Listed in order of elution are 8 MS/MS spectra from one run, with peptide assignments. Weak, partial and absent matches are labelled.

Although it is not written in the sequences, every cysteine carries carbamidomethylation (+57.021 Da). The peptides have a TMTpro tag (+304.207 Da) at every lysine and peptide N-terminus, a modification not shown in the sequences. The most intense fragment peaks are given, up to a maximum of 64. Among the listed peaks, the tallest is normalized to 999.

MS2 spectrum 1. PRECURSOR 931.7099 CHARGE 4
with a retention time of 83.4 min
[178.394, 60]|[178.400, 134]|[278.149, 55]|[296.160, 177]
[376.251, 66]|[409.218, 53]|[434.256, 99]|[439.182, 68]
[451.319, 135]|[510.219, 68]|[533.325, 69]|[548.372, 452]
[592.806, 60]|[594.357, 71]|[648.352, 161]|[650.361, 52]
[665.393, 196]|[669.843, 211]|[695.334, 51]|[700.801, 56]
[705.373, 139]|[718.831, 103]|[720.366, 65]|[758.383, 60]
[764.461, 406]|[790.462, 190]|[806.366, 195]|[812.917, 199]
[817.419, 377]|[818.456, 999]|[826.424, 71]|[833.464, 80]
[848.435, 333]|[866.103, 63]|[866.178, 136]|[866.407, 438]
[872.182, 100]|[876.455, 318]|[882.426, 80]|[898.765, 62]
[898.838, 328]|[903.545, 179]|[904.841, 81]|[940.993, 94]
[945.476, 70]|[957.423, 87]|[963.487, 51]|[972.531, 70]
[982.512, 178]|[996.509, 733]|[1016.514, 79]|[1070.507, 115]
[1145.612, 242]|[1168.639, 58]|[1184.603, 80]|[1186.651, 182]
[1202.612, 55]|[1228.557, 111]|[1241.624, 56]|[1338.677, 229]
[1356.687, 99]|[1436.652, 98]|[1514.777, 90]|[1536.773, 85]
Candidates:
1. AFAAVPTSHPPEDAPAQPPTPGPAAS(+79.97)PEQLSFR as its M+1 isotope (confidence 99%)
Modified residues: phosphorylation on S26; Formula: C158[13C]7H250N41[15N]2O53P; Share of listed intensity explained: 49%
Fragment assignments:
[178.394, 60] (?)|[178.400, 134] (?)|[278.149, 55] (internal PPT-H2O)|[296.160, 177] (internal PPT)
[376.251, 66] (b1)|[409.218, 53] (y3)|[434.256, 99] (?)|[439.182, 68] (internal PPED)
[451.319, 135] (?)|[510.219, 68] (internal PPEDA)|[533.325, 69] (?)|[548.372, 452] (?)
[592.806, 60] (y11-H3PO4++)|[594.357, 71] (b3)|[648.352, 161] (?)|[650.361, 52] (y5)
[665.393, 196] (b4)|[669.843, 211] (y13-H3PO4++)|[695.334, 51] (?)|[700.801, 56] (?)
[705.373, 139] (?)|[718.831, 103] (y13++)|[720.366, 65] (y14-H3PO4++)|[758.383, 60] (?)
[764.461, 406] (b5)|[790.462, 190] (?)|[806.366, 195] (?)|[812.917, 199] (b13++)
[817.419, 377] (y16-H3PO4++)|[818.456, 999] (?)|[826.424, 71] (?)|[833.464, 80] (?)
[848.435, 333] (b14++)|[866.103, 63] (?)|[866.178, 136] (?)|[866.407, 438] (y16++)
[872.182, 100] (?)|[876.455, 318] (y7)|[882.426, 80] (?)|[898.765, 62] (?)
[898.838, 328] (?)|[903.545, 179] (?)|[904.841, 81] (?)|[940.993, 94] (?)
[945.476, 70] (y8-H3PO4)|[957.423, 87] (?)|[963.487, 51] (?)|[972.531, 70] (?)
[982.512, 178] (?)|[996.509, 733] (b17++)|[1016.514, 79] (y9-H3PO4)|[1070.507, 115] (?)
[1145.612, 242] (?)|[1168.639, 58] (b9-H2O)|[1184.603, 80] (y11-H3PO4)|[1186.651, 182] (b9)
[1202.612, 55] (?)|[1228.557, 111] (?)|[1241.624, 56] (y12-H3PO4)|[1338.677, 229] (y13-H3PO4)
[1356.687, 99] (?)|[1436.652, 98] (y13)|[1514.777, 90] (?)|[1536.773, 85] (y15-H3PO4)

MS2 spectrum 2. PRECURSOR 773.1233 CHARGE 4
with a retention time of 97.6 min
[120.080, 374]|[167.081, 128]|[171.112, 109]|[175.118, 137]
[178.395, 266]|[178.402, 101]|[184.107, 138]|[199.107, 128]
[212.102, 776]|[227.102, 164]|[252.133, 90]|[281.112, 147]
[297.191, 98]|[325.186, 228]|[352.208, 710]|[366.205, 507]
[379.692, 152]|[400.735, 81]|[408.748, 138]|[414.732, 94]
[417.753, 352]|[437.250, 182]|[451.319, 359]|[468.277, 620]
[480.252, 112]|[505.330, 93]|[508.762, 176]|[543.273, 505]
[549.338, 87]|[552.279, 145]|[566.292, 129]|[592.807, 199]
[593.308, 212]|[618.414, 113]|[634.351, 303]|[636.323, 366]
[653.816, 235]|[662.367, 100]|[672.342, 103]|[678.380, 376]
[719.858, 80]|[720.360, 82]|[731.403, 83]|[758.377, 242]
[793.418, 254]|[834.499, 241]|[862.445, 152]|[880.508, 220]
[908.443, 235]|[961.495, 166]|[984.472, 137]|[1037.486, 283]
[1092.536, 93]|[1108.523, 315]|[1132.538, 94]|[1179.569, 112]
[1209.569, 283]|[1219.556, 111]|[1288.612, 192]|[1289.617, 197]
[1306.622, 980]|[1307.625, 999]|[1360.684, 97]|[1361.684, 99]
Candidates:
1. YPS(+79.97)PPMGSVSAPNLPTAEDNLEYVR as its M+1 isotope (confidence 99%)
Modified residues: phosphorylation on S3; Formula: C127[13C]7H208N31[15N]2O46PS; Share of listed intensity explained: 40%
Fragment assignments:
[120.080, 374] (?)|[167.081, 128] (?)|[171.112, 109] (?)|[175.118, 137] (y1)
[178.395, 266] (?)|[178.402, 101] (?)|[184.107, 138] (?)|[199.107, 128] (?)
[212.102, 776] (?)|[227.102, 164] (?)|[252.133, 90] (?)|[281.112, 147] (?)
[297.191, 98] (?)|[325.186, 228] (internal PNL)|[352.208, 710] (?)|[366.205, 507] (?)
[379.692, 152] (?)|[400.735, 81] (?)|[408.748, 138] (?)|[414.732, 94] (?)
[417.753, 352] (?)|[437.250, 182] (y3)|[451.319, 359] (?)|[468.277, 620] (b1)
[480.252, 112] (?)|[505.330, 93] (?)|[508.762, 176] (?)|[543.273, 505] (?)
[549.338, 87] (?)|[552.279, 145] (?)|[566.292, 129] (y4)|[592.807, 199] (?)
[593.308, 212] (?)|[618.414, 113] (?)|[634.351, 303] (b3-H3PO4)|[636.323, 366] (?)
[653.816, 235] (y11++)|[662.367, 100] (?)|[672.342, 103] (?)|[678.380, 376] (?)
[719.858, 80] (?)|[720.360, 82] (?)|[731.403, 83] (b4-H3PO4)|[758.377, 242] (y13-H2O++)
[793.418, 254] (y6)|[834.499, 241] (?)|[862.445, 152] (?)|[880.508, 220] (?)
[908.443, 235] (y7)|[961.495, 166] (?)|[984.472, 137] (?)|[1037.486, 283] (y8)
[1092.536, 93] (?)|[1108.523, 315] (y9)|[1132.538, 94] (?)|[1179.569, 112] (?)
[1209.569, 283] (y10)|[1219.556, 111] (?)|[1288.612, 192] (y11-H2O)|[1289.617, 197] (y11-H2O 13C)
[1306.622, 980] (y11)|[1307.625, 999] (y11 13C)|[1360.684, 97] (b11-H3PO4)|[1361.684, 99] (b11-H3PO4 13C)

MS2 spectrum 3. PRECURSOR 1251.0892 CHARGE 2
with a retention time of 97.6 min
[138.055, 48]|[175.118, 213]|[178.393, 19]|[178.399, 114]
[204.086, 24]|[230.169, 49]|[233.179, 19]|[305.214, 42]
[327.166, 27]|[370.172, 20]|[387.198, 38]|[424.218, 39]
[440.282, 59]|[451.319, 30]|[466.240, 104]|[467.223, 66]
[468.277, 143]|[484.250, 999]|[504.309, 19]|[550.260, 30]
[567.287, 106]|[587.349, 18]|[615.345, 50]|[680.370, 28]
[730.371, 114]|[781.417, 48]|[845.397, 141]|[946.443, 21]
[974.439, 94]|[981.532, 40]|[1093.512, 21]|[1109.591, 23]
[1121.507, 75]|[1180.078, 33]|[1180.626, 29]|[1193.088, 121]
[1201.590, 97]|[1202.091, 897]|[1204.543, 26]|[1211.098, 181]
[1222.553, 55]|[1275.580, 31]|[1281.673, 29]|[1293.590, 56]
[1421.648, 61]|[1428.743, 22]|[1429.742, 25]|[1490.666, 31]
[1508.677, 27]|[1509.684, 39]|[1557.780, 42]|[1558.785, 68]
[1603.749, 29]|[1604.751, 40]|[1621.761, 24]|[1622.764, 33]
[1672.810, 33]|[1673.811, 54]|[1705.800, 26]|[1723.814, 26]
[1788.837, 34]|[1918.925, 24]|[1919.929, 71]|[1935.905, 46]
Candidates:
1. YFDDEFTAQSITIT(+79.97)PPDR as its M+1 isotope (confidence 99%)
Modified residues: phosphorylation on T14; Formula: C103[13C]7H164N23[15N]2O39P; Share of listed intensity explained: 83%
Fragment assignments:
[138.055, 48] (?)|[175.118, 213] (y1)|[178.393, 19] (?)|[178.399, 114] (?)
[204.086, 24] (?)|[230.169, 49] (?)|[233.179, 19] (?)|[305.214, 42] (cleaved tag)
[327.166, 27] (?)|[370.172, 20] (y3-NH3)|[387.198, 38] (y3)|[424.218, 39] (?)
[440.282, 59] (a1)|[451.319, 30] (?)|[466.240, 104] (y4-H2O)|[467.223, 66] (y4-NH3)
[468.277, 143] (b1)|[484.250, 999] (y4)|[504.309, 19] (?)|[550.260, 30] (?)
[567.287, 106] (y5-H3PO4)|[587.349, 18] (a2)|[615.345, 50] (b2)|[680.370, 28] (y6-H3PO4)
[730.371, 114] (b3)|[781.417, 48] (y7-H3PO4)|[845.397, 141] (b4)|[946.443, 21] (a5)
[974.439, 94] (b5)|[981.532, 40] (y9-H3PO4)|[1093.512, 21] (a6)|[1109.591, 23] (y10-H3PO4)
[1121.507, 75] (b6)|[1180.078, 33] (?)|[1180.626, 29] (y11-H3PO4)|[1193.088, 121] (?)
[1201.590, 97] (p-H3PO4++)|[1202.091, 897] (p-H3PO4++ 13C)|[1204.543, 26] (b7-H2O)|[1211.098, 181] (?)
[1222.553, 55] (b7)|[1275.580, 31] (b8-H2O)|[1281.673, 29] (y12-H3PO4)|[1293.590, 56] (b8)
[1421.648, 61] (b9)|[1428.743, 22] (y13-H3PO4)|[1429.742, 25] (y13-H3PO4 13C)|[1490.666, 31] (b10-H2O)
[1508.677, 27] (b10)|[1509.684, 39] (y13-NH3)|[1557.780, 42] (y14-H3PO4)|[1558.785, 68] (y14-H3PO4 13C)
[1603.749, 29] (b11-H2O)|[1604.751, 40] (b11-NH3)|[1621.761, 24] (b11)|[1622.764, 33] (b11 13C)
[1672.810, 33] (y15-H3PO4)|[1673.811, 54] (y15-H3PO4 13C)|[1705.800, 26] (b12-NH3)|[1723.814, 26] (?)
[1788.837, 34] (?)|[1918.925, 24] (b14-H3PO4)|[1919.929, 71] (b14-H3PO4 13C)|[1935.905, 46] (?)

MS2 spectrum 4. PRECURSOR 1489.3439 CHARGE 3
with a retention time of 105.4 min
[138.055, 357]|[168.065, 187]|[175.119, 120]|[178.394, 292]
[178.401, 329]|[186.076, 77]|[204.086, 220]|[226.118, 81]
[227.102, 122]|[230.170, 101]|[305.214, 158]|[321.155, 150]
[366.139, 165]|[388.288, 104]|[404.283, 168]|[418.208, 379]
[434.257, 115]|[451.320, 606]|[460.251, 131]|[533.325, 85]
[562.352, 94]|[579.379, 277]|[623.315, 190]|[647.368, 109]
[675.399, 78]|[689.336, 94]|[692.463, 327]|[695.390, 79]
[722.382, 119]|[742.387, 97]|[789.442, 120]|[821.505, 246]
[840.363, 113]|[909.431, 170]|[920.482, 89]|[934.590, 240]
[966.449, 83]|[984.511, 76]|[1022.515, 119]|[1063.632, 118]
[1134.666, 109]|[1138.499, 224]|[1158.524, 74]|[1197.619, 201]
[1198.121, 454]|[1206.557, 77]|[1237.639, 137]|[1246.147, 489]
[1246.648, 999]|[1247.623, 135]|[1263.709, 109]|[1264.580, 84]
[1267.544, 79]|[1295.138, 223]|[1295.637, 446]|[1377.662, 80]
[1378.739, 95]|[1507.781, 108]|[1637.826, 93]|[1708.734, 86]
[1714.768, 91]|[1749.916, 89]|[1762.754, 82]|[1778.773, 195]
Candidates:
1. VENM(+15.99)DIS(+79.97)DEEEGGAPPPGS(+79.97)PQVLEEDEAELELQK as its M+1 isotope (confidence 98%)
Modified residues: oxidation on M4, phosphorylation on S7 and phosphorylation on S19; Formula: C170[13C]14H294N40[15N]4O77P2S; Share of listed intensity explained: 54%
Fragment assignments:
[138.055, 357] (?)|[168.065, 187] (?)|[175.119, 120] (?)|[178.394, 292] (?)
[178.401, 329] (?)|[186.076, 77] (?)|[204.086, 220] (?)|[226.118, 81] (internal GAP)
[227.102, 122] (?)|[230.170, 101] (?)|[305.214, 158] (cleaved tag)|[321.155, 150] (?)
[366.139, 165] (?)|[388.288, 104] (?)|[404.283, 168] (b1)|[418.208, 379] (?)
[434.257, 115] (?)|[451.320, 606] (y1)|[460.251, 131] (?)|[533.325, 85] (b2)
[562.352, 94] (y2-NH3)|[579.379, 277] (y2)|[623.315, 190] (?)|[647.368, 109] (b3)
[675.399, 78] (?)|[689.336, 94] (?)|[692.463, 327] (y3)|[695.390, 79] (?)
[722.382, 119] (?)|[742.387, 97] (?)|[789.442, 120] (?)|[821.505, 246] (y4)
[840.363, 113] (?)|[909.431, 170] (b5)|[920.482, 89] (?)|[934.590, 240] (y5)
[966.449, 83] (?)|[984.511, 76] (?)|[1022.515, 119] (b6)|[1063.632, 118] (y6)
[1134.666, 109] (y7)|[1138.499, 224] (?)|[1158.524, 74] (?)|[1197.619, 201] (y19-H3PO4++)
[1198.121, 454] (y19-H3PO4++ 13C)|[1206.557, 77] (b8-H3PO4)|[1237.639, 137] (?)|[1246.147, 489] (y20-H3PO4++)
[1246.648, 999] (y20-H3PO4++ 13C)|[1247.623, 135] (?)|[1263.709, 109] (y8)|[1264.580, 84] (?)
[1267.544, 79] (?)|[1295.138, 223] (y20++)|[1295.637, 446] (y20++ 13C)|[1377.662, 80] (?)
[1378.739, 95] (y9)|[1507.781, 108] (y10)|[1637.826, 93] (?)|[1708.734, 86] (?)
[1714.768, 91] (?)|[1749.916, 89] (y12)|[1762.754, 82] (?)|[1778.773, 195] (?)

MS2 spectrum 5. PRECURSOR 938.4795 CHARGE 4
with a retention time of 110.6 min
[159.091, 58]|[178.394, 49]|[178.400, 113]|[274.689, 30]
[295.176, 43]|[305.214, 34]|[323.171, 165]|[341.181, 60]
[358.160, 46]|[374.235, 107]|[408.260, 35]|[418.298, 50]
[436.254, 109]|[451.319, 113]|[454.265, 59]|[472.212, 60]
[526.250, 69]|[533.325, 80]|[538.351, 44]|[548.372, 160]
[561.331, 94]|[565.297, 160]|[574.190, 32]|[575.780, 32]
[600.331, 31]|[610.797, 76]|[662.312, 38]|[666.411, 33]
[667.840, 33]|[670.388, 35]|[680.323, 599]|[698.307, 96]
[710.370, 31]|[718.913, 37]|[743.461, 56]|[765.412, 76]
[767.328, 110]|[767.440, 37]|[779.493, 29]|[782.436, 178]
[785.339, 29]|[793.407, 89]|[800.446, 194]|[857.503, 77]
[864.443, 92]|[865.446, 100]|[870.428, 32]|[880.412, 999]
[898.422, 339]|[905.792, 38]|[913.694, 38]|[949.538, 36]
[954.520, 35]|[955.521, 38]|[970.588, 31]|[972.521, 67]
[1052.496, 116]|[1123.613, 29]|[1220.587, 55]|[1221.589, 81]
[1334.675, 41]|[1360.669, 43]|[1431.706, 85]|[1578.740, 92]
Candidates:
1. VEPLNIDDCAPES(+79.97)PTPPPPPPPVGWGTPK as its M+1 isotope (confidence 55%)
2. VEPLNIDDCAPESPT(+79.97)PPPPPPPVGWGTPK as its M+1 isotope (confidence 30%)
Fragment assignments (best match):
[159.091, 58] (immonium W)|[178.394, 49] (?)|[178.400, 113] (?)|[274.689, 30] (y2++)
[295.176, 43] (?)|[305.214, 34] (cleaved tag)|[323.171, 165] (?)|[341.181, 60] (?)
[358.160, 46] (?)|[374.235, 107] (?)|[408.260, 35] (?)|[418.298, 50] (?)
[436.254, 109] (?)|[451.319, 113] (y1)|[454.265, 59] (?)|[472.212, 60] (?)
[526.250, 69] (?)|[533.325, 80] (b2)|[538.351, 44] (?)|[548.372, 160] (y2)
[561.331, 94] (?)|[565.297, 160] (?)|[574.190, 32] (?)|[575.780, 32] (?)
[600.331, 31] (?)|[610.797, 76] (?)|[662.312, 38] (?)|[666.411, 33] (?)
[667.840, 33] (?)|[670.388, 35] (y10++)|[680.323, 599] (?)|[698.307, 96] (?)
[710.370, 31] (?)|[718.913, 37] (y11++)|[743.461, 56] (b4)|[765.412, 76] (?)
[767.328, 110] (?)|[767.440, 37] (y12++)|[779.493, 29] (?)|[782.436, 178] (?)
[785.339, 29] (?)|[793.407, 89] (?)|[800.446, 194] (?)|[857.503, 77] (b5)
[864.443, 92] (?)|[865.446, 100] (?)|[870.428, 32] (?)|[880.412, 999] (?)
[898.422, 339] (?)|[905.792, 38] (?)|[913.694, 38] (?)|[949.538, 36] (y6)
[954.520, 35] (?)|[955.521, 38] (?)|[970.588, 31] (b6)|[972.521, 67] (?)
[1052.496, 116] (?)|[1123.613, 29] (?)|[1220.587, 55] (?)|[1221.589, 81] (?)
[1334.675, 41] (?)|[1360.669, 43] (b9)|[1431.706, 85] (b10)|[1578.740, 92] (?)

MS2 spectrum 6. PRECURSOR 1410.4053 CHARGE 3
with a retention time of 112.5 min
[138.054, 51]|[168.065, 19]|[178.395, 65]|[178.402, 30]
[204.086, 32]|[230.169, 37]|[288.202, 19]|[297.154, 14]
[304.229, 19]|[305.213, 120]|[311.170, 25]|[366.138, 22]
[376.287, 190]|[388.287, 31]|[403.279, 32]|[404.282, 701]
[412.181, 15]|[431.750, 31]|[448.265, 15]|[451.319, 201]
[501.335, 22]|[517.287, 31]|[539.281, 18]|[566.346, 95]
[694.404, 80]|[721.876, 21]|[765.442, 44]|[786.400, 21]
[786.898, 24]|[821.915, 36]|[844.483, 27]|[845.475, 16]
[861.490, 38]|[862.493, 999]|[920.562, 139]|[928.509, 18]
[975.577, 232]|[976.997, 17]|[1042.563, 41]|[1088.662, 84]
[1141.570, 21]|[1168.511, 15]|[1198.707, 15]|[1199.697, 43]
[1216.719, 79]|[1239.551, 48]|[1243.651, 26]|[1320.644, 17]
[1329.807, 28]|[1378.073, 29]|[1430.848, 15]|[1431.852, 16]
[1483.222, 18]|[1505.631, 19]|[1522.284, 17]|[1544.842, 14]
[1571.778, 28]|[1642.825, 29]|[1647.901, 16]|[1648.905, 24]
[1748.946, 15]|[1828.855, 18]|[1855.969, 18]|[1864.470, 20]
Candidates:
1. VPPPRS(+79.97)PQAQEAPVN(+0.98)IDEGLTGCTIQLLPAQDK (confidence 60%)
2. VPPPRS(+79.97)PQAQEAPVNIDEGLTGCTIQLLPAQDK as its M+1 isotope (confidence 30%)
Fragment assignments (best match):
[138.054, 51] (?)|[168.065, 19] (?)|[178.395, 65] (?)|[178.402, 30] (?)
[204.086, 32] (?)|[230.169, 37] (?)|[288.202, 19] (?)|[297.154, 14] (internal PQA)
[304.229, 19] (?)|[305.213, 120] (cleaved tag)|[311.170, 25] (?)|[366.138, 22] (?)
[376.287, 190] (a1)|[388.287, 31] (?)|[403.279, 32] (?)|[404.282, 701] (b1)
[412.181, 15] (internal PAQD)|[431.750, 31] (y5++)|[448.265, 15] (internal PPPR)|[451.319, 201] (y1)
[501.335, 22] (b2)|[517.287, 31] (?)|[539.281, 18] (?)|[566.346, 95] (y2)
[694.404, 80] (y3)|[721.876, 21] (b10++)|[765.442, 44] (y4)|[786.400, 21] (b11++)
[786.898, 24] (b11++ 13C)|[821.915, 36] (b12++)|[844.483, 27] (y5-H2O)|[845.475, 16] (y5-NH3)
[861.490, 38] (?)|[862.493, 999] (y5)|[920.562, 139] (b6-H3PO4)|[928.509, 18] (b15-H3PO4++)
[975.577, 232] (y6)|[976.997, 17] (?)|[1042.563, 41] (b17-H3PO4++)|[1088.662, 84] (y7)
[1141.570, 21] (?)|[1168.511, 15] (?)|[1198.707, 15] (y8-H2O)|[1199.697, 43] (y8-NH3)
[1216.719, 79] (y8)|[1239.551, 48] (?)|[1243.651, 26] (b8)|[1320.644, 17] (?)
[1329.807, 28] (y9)|[1378.073, 29] (?)|[1430.848, 15] (y10)|[1431.852, 16] (y10 13C)
[1483.222, 18] (?)|[1505.631, 19] (?)|[1522.284, 17] (b26-H3PO4++)|[1544.842, 14] (b12-H3PO4)
[1571.778, 28] (b11)|[1642.825, 29] (b12)|[1647.901, 16] (y12)|[1648.905, 24] (y12 13C)
[1748.946, 15] (y13)|[1828.855, 18] (?)|[1855.969, 18] (?)|[1864.470, 20] (y32-H3PO4++)

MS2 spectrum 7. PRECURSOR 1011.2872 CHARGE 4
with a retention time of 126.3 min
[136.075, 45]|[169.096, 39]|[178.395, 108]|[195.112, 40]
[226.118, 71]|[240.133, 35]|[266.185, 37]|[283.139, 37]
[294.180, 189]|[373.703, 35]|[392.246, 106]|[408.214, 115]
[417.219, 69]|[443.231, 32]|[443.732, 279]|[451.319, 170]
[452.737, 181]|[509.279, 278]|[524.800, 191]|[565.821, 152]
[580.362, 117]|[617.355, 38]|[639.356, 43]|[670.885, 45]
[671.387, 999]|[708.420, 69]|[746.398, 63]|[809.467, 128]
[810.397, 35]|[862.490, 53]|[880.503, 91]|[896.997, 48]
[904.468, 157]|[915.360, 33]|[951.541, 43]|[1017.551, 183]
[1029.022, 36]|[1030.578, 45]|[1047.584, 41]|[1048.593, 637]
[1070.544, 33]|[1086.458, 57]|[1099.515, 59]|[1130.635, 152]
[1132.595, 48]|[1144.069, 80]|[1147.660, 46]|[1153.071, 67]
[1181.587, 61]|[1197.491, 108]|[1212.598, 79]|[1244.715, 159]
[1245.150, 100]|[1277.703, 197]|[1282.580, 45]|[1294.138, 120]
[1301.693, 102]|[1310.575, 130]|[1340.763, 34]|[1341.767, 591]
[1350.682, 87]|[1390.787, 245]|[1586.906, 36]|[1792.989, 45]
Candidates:
1. SPQESALLFIPVHS(+79.97)PSTEGPQLPPVPAATQEK as its M+1 isotope (confidence 95%)
Modified residues: phosphorylation on S14; Formula: C167[13C]14H289N40[15N]4O57P; Share of listed intensity explained: 75%
Fragment assignments:
[136.075, 45] (?)|[169.096, 39] (internal PA)|[178.395, 108] (?)|[195.112, 40] (internal PP)
[226.118, 71] (internal PQ)|[240.133, 35] (internal PAA)|[266.185, 37] (?)|[283.139, 37] (internal GPQ)
[294.180, 189] (internal PPV)|[373.703, 35] (?)|[392.246, 106] (b1)|[408.214, 115] (?)
[417.219, 69] (?)|[443.231, 32] (?)|[443.732, 279] (?)|[451.319, 170] (y1)
[452.737, 181] (?)|[509.279, 278] (?)|[524.800, 191] (y7++)|[565.821, 152] (y8-NH3++)
[580.362, 117] (y2)|[617.355, 38] (b3)|[639.356, 43] (?)|[670.885, 45] (?)
[671.387, 999] (y10++)|[708.420, 69] (y3)|[746.398, 63] (b4)|[809.467, 128] (y4)
[810.397, 35] (?)|[862.490, 53] (b13++)|[880.503, 91] (y5)|[896.997, 48] (b14-H3PO4++)
[904.468, 157] (b6)|[915.360, 33] (?)|[951.541, 43] (y6)|[1017.551, 183] (b7)
[1029.022, 36] (b16-H2O++)|[1030.578, 45] (y7-H2O)|[1047.584, 41] (?)|[1048.593, 637] (y7)
[1070.544, 33] (?)|[1086.458, 57] (?)|[1099.515, 59] (?)|[1130.635, 152] (b8)
[1132.595, 48] (b19-H3PO4++)|[1144.069, 80] (b18-H2O++)|[1147.660, 46] (y8)|[1153.071, 67] (b18++)
[1181.587, 61] (b19++)|[1197.491, 108] (?)|[1212.598, 79] (?)|[1244.715, 159] (y9)
[1245.150, 100] (b21-H3PO4++)|[1277.703, 197] (b9)|[1282.580, 45] (?)|[1294.138, 120] (b21++)
[1301.693, 102] (b22-H3PO4++)|[1310.575, 130] (?)|[1340.763, 34] (?)|[1341.767, 591] (y10)
[1350.682, 87] (b22++)|[1390.787, 245] (b10)|[1586.906, 36] (b12)|[1792.989, 45] (b14-H3PO4)

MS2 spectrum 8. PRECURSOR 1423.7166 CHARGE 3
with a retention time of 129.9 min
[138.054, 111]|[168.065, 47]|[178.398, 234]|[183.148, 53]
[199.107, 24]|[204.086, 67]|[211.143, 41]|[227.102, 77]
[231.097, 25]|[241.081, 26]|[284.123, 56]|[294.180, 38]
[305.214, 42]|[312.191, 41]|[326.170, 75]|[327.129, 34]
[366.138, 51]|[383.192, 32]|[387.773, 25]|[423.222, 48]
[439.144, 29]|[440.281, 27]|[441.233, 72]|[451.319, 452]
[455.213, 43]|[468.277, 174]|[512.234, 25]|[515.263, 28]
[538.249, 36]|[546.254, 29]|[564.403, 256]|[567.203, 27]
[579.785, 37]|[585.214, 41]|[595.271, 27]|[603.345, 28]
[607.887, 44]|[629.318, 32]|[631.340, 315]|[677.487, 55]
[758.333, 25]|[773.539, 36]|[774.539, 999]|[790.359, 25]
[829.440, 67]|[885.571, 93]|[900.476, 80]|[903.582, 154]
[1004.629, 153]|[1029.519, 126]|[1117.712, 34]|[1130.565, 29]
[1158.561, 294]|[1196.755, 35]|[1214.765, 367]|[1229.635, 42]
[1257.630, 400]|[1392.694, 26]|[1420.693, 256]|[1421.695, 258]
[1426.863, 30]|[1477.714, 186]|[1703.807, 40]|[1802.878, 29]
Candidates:
1. YYPTAEEVYGPEVET(+79.97)IVQEEDTQPLTEPIIK (confidence 50%)
2. YYPTAEEVYGPEVETIVQEEDT(+79.97)QPLTEPIIK (confidence 50%)
Fragment assignments (best match):
[138.054, 111] (?)|[168.065, 47] (?)|[178.398, 234] (?)|[183.148, 53] (internal PL-CO)
[199.107, 24] (internal PT)|[204.086, 67] (?)|[211.143, 41] (internal PL)|[227.102, 77] (internal PE)
[231.097, 25] (internal TE)|[241.081, 26] (?)|[284.123, 56] (internal GPE)|[294.180, 38] (internal PLT-H2O)
[305.214, 42] (cleaved tag)|[312.191, 41] (internal PLT)|[326.170, 75] (internal PEV)|[327.129, 34] (?)
[366.138, 51] (?)|[383.192, 32] (internal GPEV)|[387.773, 25] (y4++)|[423.222, 48] (?)
[439.144, 29] (?)|[440.281, 27] (a1)|[441.233, 72] (internal PLTE)|[451.319, 452] (y1)
[455.213, 43] (internal PEVE)|[468.277, 174] (b1)|[512.234, 25] (?)|[515.263, 28] (?)
[538.249, 36] (?)|[546.254, 29] (?)|[564.403, 256] (y2)|[567.203, 27] (?)
[579.785, 37] (?)|[585.214, 41] (?)|[595.271, 27] (?)|[603.345, 28] (a2)
[607.887, 44] (y8++)|[629.318, 32] (?)|[631.340, 315] (b2)|[677.487, 55] (y3)
[758.333, 25] (?)|[773.539, 36] (?)|[774.539, 999] (y4)|[790.359, 25] (?)
[829.440, 67] (b4)|[885.571, 93] (y5-H2O)|[900.476, 80] (b5)|[903.582, 154] (y5)
[1004.629, 153] (y6)|[1029.519, 126] (b6)|[1117.712, 34] (y7)|[1130.565, 29] (a7)
[1158.561, 294] (b7)|[1196.755, 35] (y8-H2O)|[1214.765, 367] (y8)|[1229.635, 42] (a8)
[1257.630, 400] (b8)|[1392.694, 26] (a9)|[1420.693, 256] (b9)|[1421.695, 258] (b9 13C)
[1426.863, 30] (?)|[1477.714, 186] (b10)|[1703.807, 40] (b12)|[1802.878, 29] (b13)

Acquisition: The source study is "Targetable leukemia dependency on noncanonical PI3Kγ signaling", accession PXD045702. Sample: Homo sapiens. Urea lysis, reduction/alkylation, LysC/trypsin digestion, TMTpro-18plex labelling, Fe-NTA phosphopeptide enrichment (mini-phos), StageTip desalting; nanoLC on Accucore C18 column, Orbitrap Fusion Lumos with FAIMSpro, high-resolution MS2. Sample conditions: extract: phosphopeptide enrichment (Fe-NTA). For digestion, trypsin was used. The instrument in this experiment was Orbitrap Fusion Lumos; ions were fragmented by HCD.